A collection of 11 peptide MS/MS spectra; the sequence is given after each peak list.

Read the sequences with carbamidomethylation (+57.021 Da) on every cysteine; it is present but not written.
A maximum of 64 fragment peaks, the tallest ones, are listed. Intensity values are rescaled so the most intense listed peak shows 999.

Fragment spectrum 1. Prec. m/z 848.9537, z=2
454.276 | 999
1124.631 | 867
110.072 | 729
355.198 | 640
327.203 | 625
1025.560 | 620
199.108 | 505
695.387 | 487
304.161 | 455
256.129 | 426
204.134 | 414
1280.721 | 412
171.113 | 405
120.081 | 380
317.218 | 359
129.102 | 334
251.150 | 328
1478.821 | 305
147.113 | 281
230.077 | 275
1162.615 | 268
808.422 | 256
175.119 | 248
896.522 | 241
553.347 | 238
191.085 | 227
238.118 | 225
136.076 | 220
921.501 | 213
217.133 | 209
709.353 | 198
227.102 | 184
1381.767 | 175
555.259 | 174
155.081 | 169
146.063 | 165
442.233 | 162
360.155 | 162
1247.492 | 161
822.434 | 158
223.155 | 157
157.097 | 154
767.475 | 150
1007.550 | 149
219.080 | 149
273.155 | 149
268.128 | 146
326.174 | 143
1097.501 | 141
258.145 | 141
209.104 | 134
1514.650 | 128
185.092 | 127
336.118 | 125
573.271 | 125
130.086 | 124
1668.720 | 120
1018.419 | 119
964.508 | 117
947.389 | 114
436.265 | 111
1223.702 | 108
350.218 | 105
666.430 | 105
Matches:
1) MSPTGVVEETLVHIGK - 99%
Mods: none; Elemental formula: C74H125N19O24S; Theoretical neutral mass: 1695.8866 Da; Bond coverage: 14 of 15; Observed mass: 1695.893 Da
Annotation: y1+ 147.113 | y2+ 204.134 | y3+ 317.218 | y4+ 454.276 | y5+ 553.347 | y6+ 666.430 | y7+ 767.475 | y8+ 896.522 | y9+ 1025.560 | y10+ 1124.631 | y11+ 1223.702 | y12+ 1280.721 | y13+ 1381.767 | y14+ 1478.821 | b2+ 219.080 | b6+ 573.271 | y1-H2O+ 129.102 | y1-NH3+ 130.086 | y4-H2O+ 436.265 | y9-H2O+ 1007.550 | b6-H2O+ 555.259 | a2+ 191.085 | internal GV 157.097 | internal IG 171.113 | internal SP 185.092 | internal PT 199.108 | internal HI-CO 223.155 | internal PTG-H2O 238.118 | internal HI 251.150 | internal PTG 256.129 | internal TGV 258.145 | internal LVH 350.218 | internal PTGV 355.198 | Imm-H 110.072

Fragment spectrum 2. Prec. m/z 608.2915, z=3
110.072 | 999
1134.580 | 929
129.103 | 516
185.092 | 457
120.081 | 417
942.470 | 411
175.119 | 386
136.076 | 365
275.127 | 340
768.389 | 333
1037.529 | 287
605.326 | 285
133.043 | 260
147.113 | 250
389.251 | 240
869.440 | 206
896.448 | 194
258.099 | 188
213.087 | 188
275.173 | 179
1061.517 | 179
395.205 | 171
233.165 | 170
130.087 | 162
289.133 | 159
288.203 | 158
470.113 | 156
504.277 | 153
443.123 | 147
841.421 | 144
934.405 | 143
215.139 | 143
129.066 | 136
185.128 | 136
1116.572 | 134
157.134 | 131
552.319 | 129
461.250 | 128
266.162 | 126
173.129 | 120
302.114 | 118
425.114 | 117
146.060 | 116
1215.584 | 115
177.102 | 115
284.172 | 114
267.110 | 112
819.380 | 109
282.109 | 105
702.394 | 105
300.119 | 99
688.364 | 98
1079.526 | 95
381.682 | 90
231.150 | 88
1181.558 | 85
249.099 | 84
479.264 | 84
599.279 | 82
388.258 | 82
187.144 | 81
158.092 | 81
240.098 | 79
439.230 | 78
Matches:
1) DPSTCKPPATYTDTLR - 99%
Mods: only the fixed ones; Elemental formula: C77H123N21O28S; Theoretical neutral mass: 1821.8567 Da; Bond coverage: 11 of 15; Observed mass: 1821.853 Da
Annotation: y1+ 175.119 | y2+ 288.203 | y3+ 389.251 | y4+ 504.277 | y5+ 605.326 | y6+ 768.389 | y7+ 869.440 | y9+ 1037.529 | y10+ 1134.580 | b2+ 213.087 | b3+ 300.119 | y1-NH3+ 158.092 | y10-H2O+ 1116.572 | b3-H2O+ 282.109 | a2+ 185.092 | Imm-C(cam) 133.043 | Imm-Y 136.076

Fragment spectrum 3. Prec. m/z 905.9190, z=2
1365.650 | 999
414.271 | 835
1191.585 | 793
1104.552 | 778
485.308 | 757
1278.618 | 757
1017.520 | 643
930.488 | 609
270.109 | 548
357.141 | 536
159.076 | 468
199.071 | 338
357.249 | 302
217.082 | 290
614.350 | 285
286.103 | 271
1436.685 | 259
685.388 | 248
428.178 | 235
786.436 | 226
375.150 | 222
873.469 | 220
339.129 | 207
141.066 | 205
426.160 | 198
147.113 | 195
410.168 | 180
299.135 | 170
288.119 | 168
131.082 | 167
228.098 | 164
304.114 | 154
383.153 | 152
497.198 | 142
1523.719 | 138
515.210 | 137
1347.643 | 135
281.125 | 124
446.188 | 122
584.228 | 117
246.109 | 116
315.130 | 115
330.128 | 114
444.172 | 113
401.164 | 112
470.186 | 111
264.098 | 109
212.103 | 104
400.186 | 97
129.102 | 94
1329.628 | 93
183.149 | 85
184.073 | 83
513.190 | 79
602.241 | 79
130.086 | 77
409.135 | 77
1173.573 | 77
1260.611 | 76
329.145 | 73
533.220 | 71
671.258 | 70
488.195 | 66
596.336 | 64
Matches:
1) ASESASSSSSGSTAEAGPIK - 99%
Mods: none; Elemental formula: C71H119N21O34; Theoretical neutral mass: 1809.8228 Da; Bond coverage: 17 of 19; Observed mass: 1809.823 Da
Annotation: y1+ 147.113 | y3+ 357.249 | y4+ 414.271 | y5+ 485.308 | y6+ 614.350 | y7+ 685.388 | y8+ 786.436 | y9+ 873.469 | y10+ 930.488 | y11+ 1017.520 | y12+ 1104.552 | y13+ 1191.585 | y14+ 1278.618 | y15+ 1365.650 | y16+ 1436.685 | y17+ 1523.719 | b2+ 159.076 | b3+ 288.119 | b4+ 375.150 | b5+ 446.188 | b6+ 533.220 | y1-H2O+ 129.102 | y1-NH3+ 130.086 | y6-H2O+ 596.336 | y13-H2O+ 1173.573 | y14-H2O+ 1260.611 | y15-H2O+ 1347.643 | b2-H2O+ 141.066 | b3-H2O+ 270.109 | b4-H2O+ 357.141 | b5-H2O+ 428.178 | b6-H2O+ 515.210 | b7-H2O+ 602.241 | a2+ 131.082 | internal SE-H2O 199.071 | internal SE 217.082 | internal SAS-H2O 228.098 | internal SAS 246.109 | internal SES-H2O 286.103 | internal SES 304.114 | internal AEAG 329.145

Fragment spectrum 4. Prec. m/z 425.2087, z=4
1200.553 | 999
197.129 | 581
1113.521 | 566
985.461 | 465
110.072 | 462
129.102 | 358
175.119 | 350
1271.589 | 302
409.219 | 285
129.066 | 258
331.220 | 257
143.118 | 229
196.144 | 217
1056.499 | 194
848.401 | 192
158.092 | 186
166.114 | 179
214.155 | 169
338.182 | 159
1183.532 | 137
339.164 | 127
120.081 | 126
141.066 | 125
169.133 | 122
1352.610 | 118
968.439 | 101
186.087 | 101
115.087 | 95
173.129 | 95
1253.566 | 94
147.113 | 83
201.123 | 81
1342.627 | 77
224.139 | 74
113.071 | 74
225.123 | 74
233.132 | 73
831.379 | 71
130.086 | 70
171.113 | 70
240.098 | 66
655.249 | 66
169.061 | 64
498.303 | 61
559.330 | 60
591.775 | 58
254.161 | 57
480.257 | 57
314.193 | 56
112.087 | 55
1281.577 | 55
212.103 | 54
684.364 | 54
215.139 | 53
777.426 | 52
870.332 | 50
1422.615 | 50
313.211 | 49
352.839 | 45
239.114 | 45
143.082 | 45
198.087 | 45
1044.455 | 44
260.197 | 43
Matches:
1) QINAASGAHCELDRR - 99%
Mods: only the fixed ones; Elemental formula: C67H112N26O24S; Theoretical neutral mass: 1696.8063 Da; Bond coverage: 10 of 14; Species: Spodoptera frugiperda; Observed mass: 1696.806 Da
Annotation: y1+ 175.119 | y2+ 331.220 | y2++ 166.114 | y4+ 559.330 | y6+ 848.401 | y7+ 985.461 | y8+ 1056.499 | y8+++ 352.839 | y9+ 1113.521 | y10+ 1200.553 | y11+ 1271.589 | y12+ 1342.627 | y1-NH3+ 158.092 | y2-H2O+ 313.211 | y2-NH3+ 314.193 | y6-NH3+ 831.379 | y7-NH3+ 968.439 | y10-NH3+ 1183.532 | y10-H2O++ 591.775 | b2-H2O+ 224.139 | b2-NH3+ 225.123 | b3-H2O+ 338.182 | b3-NH3+ 339.164 | b4-H2O+ 409.219 | b5-H2O+ 480.257 | a2+ 214.155 | internal AA-CO 115.087 | internal GA 129.066 | internal AA 143.082 | internal NA 186.087 | Imm-H 110.072 | Imm-R-NH3 112.087

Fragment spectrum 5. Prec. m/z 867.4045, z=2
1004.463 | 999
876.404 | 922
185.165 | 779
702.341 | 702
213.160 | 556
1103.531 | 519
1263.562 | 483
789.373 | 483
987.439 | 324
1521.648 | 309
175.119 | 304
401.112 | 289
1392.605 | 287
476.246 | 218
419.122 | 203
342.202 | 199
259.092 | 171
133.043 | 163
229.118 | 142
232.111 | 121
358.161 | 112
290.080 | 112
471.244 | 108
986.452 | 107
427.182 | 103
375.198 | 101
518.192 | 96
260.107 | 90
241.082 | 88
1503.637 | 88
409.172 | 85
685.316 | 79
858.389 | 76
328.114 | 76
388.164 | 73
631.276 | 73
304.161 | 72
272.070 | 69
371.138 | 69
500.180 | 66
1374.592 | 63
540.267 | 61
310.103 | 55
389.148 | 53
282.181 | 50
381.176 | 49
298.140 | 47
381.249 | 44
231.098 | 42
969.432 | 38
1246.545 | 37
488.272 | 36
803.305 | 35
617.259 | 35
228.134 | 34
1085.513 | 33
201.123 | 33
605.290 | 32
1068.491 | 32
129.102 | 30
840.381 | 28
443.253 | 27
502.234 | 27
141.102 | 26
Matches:
1) IVEECVQSSPETAER - 99%
Mods: only the fixed ones; Elemental formula: C70H116N20O29S; Theoretical neutral mass: 1732.7938 Da; Bond coverage: 13 of 14; Observed mass: 1732.794 Da
Annotation: y1+ 175.119 | y2+ 304.161 | y3+ 375.198 | y4+ 476.246 | y5+ 605.290 | y6+ 702.341 | y7+ 789.373 | y8+ 876.404 | y9+ 1004.463 | y10+ 1103.531 | y11+ 1263.562 | y12+ 1392.605 | y13+ 1521.648 | b2+ 213.160 | b3+ 342.202 | b4+ 471.244 | b5+ 631.276 | y6-NH3+ 685.316 | y9-H2O+ 986.452 | y9-NH3+ 987.439 | y10-H2O+ 1085.513 | y11-NH3+ 1246.545 | y12-H2O+ 1374.592 | y13-H2O+ 1503.637 | a2+ 185.165 | internal VE-CO 201.123 | internal VQ 228.134 | internal VE 229.118 | internal ET 231.098 | internal CV-CO 232.111 | internal EE-H2O 241.082 | internal EE 259.092 | internal CV 260.107 | internal EC-H2O 272.070 | internal EC 290.080 | internal VEE 358.161 | internal ECV-H2O 371.138 | internal CVQ 388.164 | internal ECV 389.148 | internal EEC-H2O 401.112 | internal EEC 419.122 | internal VEEC 518.192 | Imm-C(cam) 133.043

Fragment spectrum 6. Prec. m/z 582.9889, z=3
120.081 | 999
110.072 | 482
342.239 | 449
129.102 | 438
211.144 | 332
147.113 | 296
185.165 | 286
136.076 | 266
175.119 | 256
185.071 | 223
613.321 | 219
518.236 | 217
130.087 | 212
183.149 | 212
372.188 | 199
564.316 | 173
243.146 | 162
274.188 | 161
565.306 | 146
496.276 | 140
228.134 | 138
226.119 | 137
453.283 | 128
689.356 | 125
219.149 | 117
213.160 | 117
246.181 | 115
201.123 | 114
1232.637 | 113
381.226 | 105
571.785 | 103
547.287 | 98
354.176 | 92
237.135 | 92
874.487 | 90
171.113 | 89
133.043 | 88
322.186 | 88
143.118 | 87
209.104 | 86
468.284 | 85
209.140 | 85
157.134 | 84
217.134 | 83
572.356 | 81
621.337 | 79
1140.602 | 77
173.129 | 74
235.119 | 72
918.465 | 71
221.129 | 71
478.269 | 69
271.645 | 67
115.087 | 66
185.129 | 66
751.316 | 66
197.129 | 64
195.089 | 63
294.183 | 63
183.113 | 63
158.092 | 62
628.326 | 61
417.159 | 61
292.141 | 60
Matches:
1) FPGHIHAITDEAIVVK - 90%
Mods: none; Elemental formula: C81H127N21O22; Theoretical neutral mass: 1745.9465 Da; Bond coverage: 5 of 15; Species: Spodoptera frugiperda; Observed mass: 1745.945 Da
Annotation: y1+ 147.113 | y2+ 246.181 | y3++ 173.129 | y8+ 874.487 | b6+ 689.356 | y1-H2O+ 129.102 | y1-NH3+ 130.087 | a2+ 217.134 | internal PGH 292.141 | internal IHA 322.186 | internal TDEA 417.159 | internal PGHIHA 613.321 | Imm-H 110.072 | Imm-F 120.081

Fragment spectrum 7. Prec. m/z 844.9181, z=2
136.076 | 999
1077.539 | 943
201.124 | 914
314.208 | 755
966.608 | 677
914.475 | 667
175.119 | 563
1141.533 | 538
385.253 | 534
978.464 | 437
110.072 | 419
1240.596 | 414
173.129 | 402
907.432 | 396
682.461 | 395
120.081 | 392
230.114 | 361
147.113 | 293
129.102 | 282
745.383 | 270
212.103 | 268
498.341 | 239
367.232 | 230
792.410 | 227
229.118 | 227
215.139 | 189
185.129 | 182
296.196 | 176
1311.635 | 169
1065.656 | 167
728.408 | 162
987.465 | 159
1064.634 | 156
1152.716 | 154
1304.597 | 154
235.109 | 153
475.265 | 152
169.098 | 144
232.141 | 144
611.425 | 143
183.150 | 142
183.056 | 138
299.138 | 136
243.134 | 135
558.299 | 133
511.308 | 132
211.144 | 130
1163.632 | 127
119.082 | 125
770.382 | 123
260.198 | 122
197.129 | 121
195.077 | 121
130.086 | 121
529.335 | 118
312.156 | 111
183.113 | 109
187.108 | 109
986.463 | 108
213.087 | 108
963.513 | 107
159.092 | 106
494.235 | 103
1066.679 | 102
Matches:
1) SLLAYYADAVM[Oxidation]SAAAR - 99%
Mods: oxidation on M11; Elemental formula: C74H117N19O24S; Theoretical neutral mass: 1687.8240 Da; Bond coverage: 9 of 15; Observed mass: 1687.822 Da
Annotation: y1+ 175.119 | y5+ 475.265 | y8+ 792.410 | y9+ 907.432 | y10+ 978.464 | y11+ 1141.533 | y12+ 1304.597 | b2+ 201.124 | b3+ 314.208 | y6-CH4SO+ 558.299 | y8-CH4SO+ 728.408 | y10-CH4SO+ 914.475 | y11-CH4SO+ 1077.539 | y12-CH4SO+ 1240.596 | y13-CH4SO+ 1311.635 | b2-H2O+ 183.113 | b3-H2O+ 296.196 | b4-H2O+ 367.232 | a2+ 173.129 | internal SAA-H2O 212.103 | internal SAA 230.114 | Imm-Y 136.076

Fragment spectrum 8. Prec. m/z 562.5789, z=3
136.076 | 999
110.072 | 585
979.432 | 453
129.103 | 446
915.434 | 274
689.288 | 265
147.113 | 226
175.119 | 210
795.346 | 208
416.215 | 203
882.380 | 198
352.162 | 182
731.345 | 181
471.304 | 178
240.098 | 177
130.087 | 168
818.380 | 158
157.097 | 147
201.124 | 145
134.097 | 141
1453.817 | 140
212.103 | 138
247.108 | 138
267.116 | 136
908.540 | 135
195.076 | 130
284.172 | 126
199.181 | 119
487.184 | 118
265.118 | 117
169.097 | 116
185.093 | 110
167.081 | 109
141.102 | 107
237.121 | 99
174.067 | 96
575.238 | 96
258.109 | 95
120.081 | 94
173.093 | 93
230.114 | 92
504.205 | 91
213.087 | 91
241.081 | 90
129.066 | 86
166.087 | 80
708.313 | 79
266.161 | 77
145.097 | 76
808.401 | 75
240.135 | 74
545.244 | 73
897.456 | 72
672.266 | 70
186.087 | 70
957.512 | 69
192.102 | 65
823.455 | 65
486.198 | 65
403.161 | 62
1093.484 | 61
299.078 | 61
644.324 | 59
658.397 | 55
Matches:
1) QEYTANPSSYNM[Oxidation]HK - 99%
Mods: oxidation on M12; Elemental formula: C71H104N20O26S; Theoretical neutral mass: 1684.7151 Da; Bond coverage: 8 of 13; Observed mass: 1684.715 Da
Annotation: y1+ 147.113 | y2+ 284.172 | y5+ 708.313 | y6+ 795.346 | y7+ 882.380 | y8+ 979.432 | y9+ 1093.484 | b2+ 258.109 | y1-H2O+ 129.103 | y1-NH3+ 130.087 | y2-H2O+ 266.161 | y6-CH4SO+ 731.345 | y7-CH4SO+ 818.380 | y8-CH4SO+ 915.434 | b2-H2O+ 240.098 | b2-NH3+ 241.081 | b3-H2O+ 403.161 | b4-H2O+ 504.205 | b6-H2O+ 689.288 | a2+ 230.114 | internal TA-CO 145.097 | internal PS-CO 157.097 | internal PS-H2O 167.081 | internal TA 173.093 | internal PS 185.093 | internal AN 186.087 | internal NP 212.103 | internal YT-CO 237.121 | internal YT-H2O 247.108 | internal YT 265.118 | Imm-H 110.072 | Imm-Y 136.076

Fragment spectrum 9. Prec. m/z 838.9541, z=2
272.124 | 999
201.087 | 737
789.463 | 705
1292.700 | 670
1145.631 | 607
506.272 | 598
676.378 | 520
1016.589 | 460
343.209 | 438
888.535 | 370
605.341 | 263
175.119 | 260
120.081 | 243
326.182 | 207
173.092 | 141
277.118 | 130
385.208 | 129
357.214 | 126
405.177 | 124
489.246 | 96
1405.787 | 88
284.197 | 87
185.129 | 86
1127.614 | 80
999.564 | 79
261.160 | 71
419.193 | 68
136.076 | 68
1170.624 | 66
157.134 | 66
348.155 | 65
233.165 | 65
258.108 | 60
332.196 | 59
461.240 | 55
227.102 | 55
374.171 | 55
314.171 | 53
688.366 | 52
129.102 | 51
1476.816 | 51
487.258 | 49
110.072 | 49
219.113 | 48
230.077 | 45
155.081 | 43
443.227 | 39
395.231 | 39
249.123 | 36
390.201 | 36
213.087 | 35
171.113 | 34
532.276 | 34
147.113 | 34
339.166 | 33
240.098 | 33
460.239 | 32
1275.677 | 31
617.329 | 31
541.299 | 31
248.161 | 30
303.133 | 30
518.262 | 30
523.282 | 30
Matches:
1) AEALFEQVLAVYPAR - 99%
Mods: none; Elemental formula: C78H121N19O22; Theoretical neutral mass: 1675.8934 Da; Bond coverage: 12 of 14; Observed mass: 1675.894 Da
Annotation: y1+ 175.119 | y3+ 343.209 | y4+ 506.272 | y5+ 605.341 | y6+ 676.378 | y7+ 789.463 | y7++ 395.231 | y8+ 888.535 | y9+ 1016.589 | y10+ 1145.631 | y11+ 1292.700 | y12+ 1405.787 | y13+ 1476.816 | b2+ 201.087 | b3+ 272.124 | b4+ 385.208 | b5+ 532.276 | y3-NH3+ 326.182 | y4-NH3+ 489.246 | y9-NH3+ 999.564 | y10-H2O+ 1127.614 | y11-NH3+ 1275.677 | a2+ 173.092 | a4+ 357.214 | internal AL-CO 157.134 | internal AV 171.113 | internal AL 185.129 | internal LF-CO 233.165 | internal EQ-H2O 240.098 | internal FE-CO 249.123 | internal EQ 258.108 | internal LF 261.160 | internal FE 277.118 | internal VLA 284.197 | internal EAL 314.171 | internal ALF 332.196 | internal LFE 390.201 | internal FEQ 405.177 | internal EALF 461.240 | internal LFEQ 518.262 | Imm-F 120.081 | Imm-Y 136.076

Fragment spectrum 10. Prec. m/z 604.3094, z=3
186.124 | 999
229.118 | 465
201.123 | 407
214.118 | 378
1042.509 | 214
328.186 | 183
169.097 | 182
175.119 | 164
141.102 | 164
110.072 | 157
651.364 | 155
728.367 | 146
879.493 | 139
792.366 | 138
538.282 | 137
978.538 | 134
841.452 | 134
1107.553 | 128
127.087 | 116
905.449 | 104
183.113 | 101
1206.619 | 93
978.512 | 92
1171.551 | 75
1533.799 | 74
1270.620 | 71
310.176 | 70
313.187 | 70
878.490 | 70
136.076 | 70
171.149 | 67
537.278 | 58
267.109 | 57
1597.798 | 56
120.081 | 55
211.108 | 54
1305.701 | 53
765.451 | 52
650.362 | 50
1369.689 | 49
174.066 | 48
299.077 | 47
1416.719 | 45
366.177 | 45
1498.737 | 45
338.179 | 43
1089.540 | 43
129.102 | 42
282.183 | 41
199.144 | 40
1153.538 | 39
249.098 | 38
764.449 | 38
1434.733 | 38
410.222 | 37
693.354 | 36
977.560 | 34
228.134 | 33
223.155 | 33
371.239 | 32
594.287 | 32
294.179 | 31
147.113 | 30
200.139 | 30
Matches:
1) NVVEVVEHINNEM[Oxidation]LR - 99%
Mods: oxidation on M13; Elemental formula: C76H127N23O26S; Theoretical neutral mass: 1809.9043 Da; Bond coverage: 9 of 14; Observed mass: 1809.906 Da
Annotation: y1+ 175.119 | y6+ 792.366 | y7+ 905.449 | y8+ 1042.509 | y9+ 1171.551 | y10+ 1270.620 | y11+ 1369.689 | y12+ 1498.737 | y13+ 1597.798 | b2+ 214.118 | b3+ 313.187 | y3-CH4SO+ 371.239 | y6-CH4SO+ 728.367 | y7-CH4SO+ 841.452 | y8-CH4SO+ 978.512 | y9-CH4SO+ 1107.553 | y9-H2O+ 1153.538 | y10-CH4SO+ 1206.619 | y12-CH4SO+ 1434.733 | y13-CH4SO+ 1533.799 | a2+ 186.124 | internal VVE-H2O 310.176 | internal VVE 328.186 | internal VEH 366.177 | Imm-H 110.072

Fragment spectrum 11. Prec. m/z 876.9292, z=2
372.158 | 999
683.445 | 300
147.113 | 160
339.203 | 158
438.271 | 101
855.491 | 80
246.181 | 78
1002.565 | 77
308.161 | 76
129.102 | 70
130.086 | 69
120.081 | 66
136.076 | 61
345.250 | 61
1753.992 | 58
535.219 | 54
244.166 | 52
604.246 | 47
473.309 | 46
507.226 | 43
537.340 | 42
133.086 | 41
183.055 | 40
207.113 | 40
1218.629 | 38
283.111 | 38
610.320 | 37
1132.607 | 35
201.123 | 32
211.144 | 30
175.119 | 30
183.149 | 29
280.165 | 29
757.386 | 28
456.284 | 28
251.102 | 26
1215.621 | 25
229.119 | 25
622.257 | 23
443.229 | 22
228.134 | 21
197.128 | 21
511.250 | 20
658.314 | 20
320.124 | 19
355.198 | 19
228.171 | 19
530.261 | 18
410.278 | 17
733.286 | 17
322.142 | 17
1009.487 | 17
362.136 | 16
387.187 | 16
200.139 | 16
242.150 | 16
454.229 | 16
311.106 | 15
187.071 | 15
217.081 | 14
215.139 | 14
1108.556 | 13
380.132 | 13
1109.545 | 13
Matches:
1) [Gln->pyro-Glu]-QLM[Oxidation]YSEFGDPLQVVK - 99%
Mods: cyclisation to pyroglutamate on the N-terminus and oxidation on M3; Elemental formula: C80H121N17O25S; Theoretical neutral mass: 1751.8440 Da; Bond coverage: 10 of 14; Observed mass: 1751.844 Da
Annotation: y1+ 147.113 | y2+ 246.181 | y3+ 345.250 | y4+ 473.309 | y6+ 683.445 | y8+ 855.491 | y9+ 1002.565 | y11+ 1218.629 | b3+ 372.158 | b4+ 535.219 | b5+ 622.257 | y1-H2O+ 129.102 | y1-NH3+ 130.086 | y2-H2O+ 228.171 | y4-NH3+ 456.284 | b2-H2O+ 207.113 | b3-CH4SO+ 308.161 | b5-H2O+ 604.246 | b6-H2O+ 733.286 | a2+ 197.128 | a4+ 507.226 | internal PL-CO 183.149 | internal QV-CO 200.139 | internal PL 211.144 | internal SE 217.081 | internal QV 228.134 | internal LQ 242.150 | internal YS 251.102 | internal M[Oxidation]Y-CO 283.111 | internal M[Oxidation]Y 311.106 | internal FGD 320.124 | internal PLQ 339.203 | internal PLQV 438.271 | internal DPLQ 454.229 | internal PLQVV 537.340 | Imm-F 120.081 | Imm-Y 136.076

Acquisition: Organisms in this study: Spodoptera frugiperda and Trichoplusia ni. Enzymatic digestion was performed using trypsin. Fragment m/z values are singly charged equivalents where a charge could be assigned, and as recorded otherwise.